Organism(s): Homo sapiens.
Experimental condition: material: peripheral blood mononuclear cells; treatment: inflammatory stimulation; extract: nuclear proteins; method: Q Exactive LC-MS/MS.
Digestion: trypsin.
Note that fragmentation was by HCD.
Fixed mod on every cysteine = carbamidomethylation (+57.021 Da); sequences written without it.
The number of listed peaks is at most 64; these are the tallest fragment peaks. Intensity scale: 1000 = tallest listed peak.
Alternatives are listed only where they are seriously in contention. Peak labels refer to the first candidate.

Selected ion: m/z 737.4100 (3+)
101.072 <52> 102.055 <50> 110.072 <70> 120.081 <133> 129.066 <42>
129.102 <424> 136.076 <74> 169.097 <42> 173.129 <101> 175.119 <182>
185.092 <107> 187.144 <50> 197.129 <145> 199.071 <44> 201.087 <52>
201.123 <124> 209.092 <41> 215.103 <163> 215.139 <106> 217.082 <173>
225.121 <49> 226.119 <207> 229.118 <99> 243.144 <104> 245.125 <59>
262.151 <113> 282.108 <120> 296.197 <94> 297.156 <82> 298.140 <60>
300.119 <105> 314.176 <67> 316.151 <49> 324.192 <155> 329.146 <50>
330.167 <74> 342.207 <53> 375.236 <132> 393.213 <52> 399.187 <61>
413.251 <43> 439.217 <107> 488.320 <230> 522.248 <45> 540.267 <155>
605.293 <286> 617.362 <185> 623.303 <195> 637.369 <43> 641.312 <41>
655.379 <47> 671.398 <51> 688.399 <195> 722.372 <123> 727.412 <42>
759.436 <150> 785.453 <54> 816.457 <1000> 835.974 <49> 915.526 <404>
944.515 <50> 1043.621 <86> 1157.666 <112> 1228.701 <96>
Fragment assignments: y_1+ +R (175.119) | y_2+ +S (262.151) | y_3+ +I (375.236) | y_4+ +I (488.320) | y_5+ +E (617.362) | y_6+ +A (688.399) | y_7+ +A (759.436) | y_8+ +G (816.457) | y_9+ +V (915.526) | y_10+ +K (1043.621) | y_11+ +N (1157.666) | y_12+ +A (1228.701) | y_13++ +L (671.398) | y_15++ +VE (785.453) | y_16++ +T (835.974) | b_2+ +(-17.03)-QL (225.121) | b_3+ +V (324.192) | b_4+ +D (439.217) | b_5+ +T (540.267) | b_6+ +T (641.312) | y_2-NH3+ (245.125) | y_14-NH3++ (727.412) | b_6-H2O+ (623.303) | b_7-H2O+ (722.372) | a_2+ (197.129) | a_3+ (296.197) | int(GA) (129.066) | int(TV-CO) (173.129) | int(DT-H2O) (199.071) | int(AE) (201.087) | int(TV) (201.123) | int(VD) (215.103) | int(DT) (217.082) | int(VE) (229.118) | int(NK) (243.144) | int(VDT-H2O) (298.140) | int(VDT) (316.151) | int(GAAE) (329.146) | int(TVE) (330.167) | int(ANKV) (413.251) | immonium Q (101.072) | immonium E (102.055)
Assignment: (-17.03)-QLVDTTVELANKVGAAEIISR
Posterior probability: 90%
Formula: C96H164N26O33 | Monoisotopic mass: 2209.1954 Da | Bond coverage: 18 of 20 | From protein: Splicing factor 3B subunit 1 (SF3B1, O75533) | Organism: Homo sapiens | Neutral mass: 2209.208 Da | Order taken from the database: Q1-L2, V7-E8